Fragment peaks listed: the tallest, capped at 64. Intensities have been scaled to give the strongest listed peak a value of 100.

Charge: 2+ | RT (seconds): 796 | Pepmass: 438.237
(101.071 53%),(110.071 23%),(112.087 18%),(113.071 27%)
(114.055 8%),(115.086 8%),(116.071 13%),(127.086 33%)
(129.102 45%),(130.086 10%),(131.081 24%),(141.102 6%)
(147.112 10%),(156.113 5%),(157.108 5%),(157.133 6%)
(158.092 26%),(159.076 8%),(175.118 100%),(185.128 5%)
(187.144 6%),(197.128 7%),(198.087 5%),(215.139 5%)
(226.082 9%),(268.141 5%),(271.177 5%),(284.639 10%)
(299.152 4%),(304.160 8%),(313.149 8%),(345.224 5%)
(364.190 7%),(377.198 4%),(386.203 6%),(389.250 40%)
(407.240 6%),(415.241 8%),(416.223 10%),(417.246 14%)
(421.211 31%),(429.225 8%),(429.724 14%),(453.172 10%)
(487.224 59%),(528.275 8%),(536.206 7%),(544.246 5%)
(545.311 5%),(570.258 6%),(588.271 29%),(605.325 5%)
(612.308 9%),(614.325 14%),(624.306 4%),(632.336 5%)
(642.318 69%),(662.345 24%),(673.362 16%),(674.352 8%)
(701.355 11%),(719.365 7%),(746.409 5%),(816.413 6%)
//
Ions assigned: Imm-R-NH3 (112.087), y1-H2O (157.108), y1-NH3 (158.092), y1 (175.118), y2-NH3 (271.177), y3 (389.250), prec-NH3++ (429.724), b4 (487.224), b5-H2O (570.258), b5 (588.271), y5 (605.325), y6 (662.345), a6 (673.362), b6 (701.355)
Top candidate: [Carbamidomethyl]-RGTDTLR
ID confidence: about even
Measured neutral mass: 874.459 Da

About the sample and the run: Species in the dataset: Mycobacterium tuberculosis and Homo sapiens. Sample details: extract: FASP tryptic digest. The digesting enzyme was trypsin. Acquisition: HCD on Q Exactive.